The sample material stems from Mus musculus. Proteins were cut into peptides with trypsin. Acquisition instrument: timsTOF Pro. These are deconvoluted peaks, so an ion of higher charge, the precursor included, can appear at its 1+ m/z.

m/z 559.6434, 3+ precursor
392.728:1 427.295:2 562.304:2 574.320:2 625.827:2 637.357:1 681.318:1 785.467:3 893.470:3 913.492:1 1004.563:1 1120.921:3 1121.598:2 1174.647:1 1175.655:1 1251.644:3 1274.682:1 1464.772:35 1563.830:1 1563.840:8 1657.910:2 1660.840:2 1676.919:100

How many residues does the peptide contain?
15 residues.

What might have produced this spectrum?
IVK(+86.04)EAHEPLAVADAK
P(correct): 90%

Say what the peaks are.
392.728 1 y8²⁺
427.295 2 b3
562.304 2 unassigned
574.320 2 y6
625.827 2 y12²⁺
637.357 1 b11²⁺
681.318 1 unassigned
785.467 3 unassigned
893.470 3 b7
913.492 1 y9
1004.563 1 unassigned
1120.921 3 unassigned
1121.598 2 y11
1174.647 1 b10
1175.655 1 b10+i
1251.644 3 unassigned
1274.682 1 unassigned
1464.772 35 y13
1563.830 1 unassigned
1563.840 8 y14
1657.910 2 unassigned
1660.840 2 unassigned
1676.919 100 parent

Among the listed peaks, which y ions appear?
y6, y8, y9, y11, y12, y13 and y14.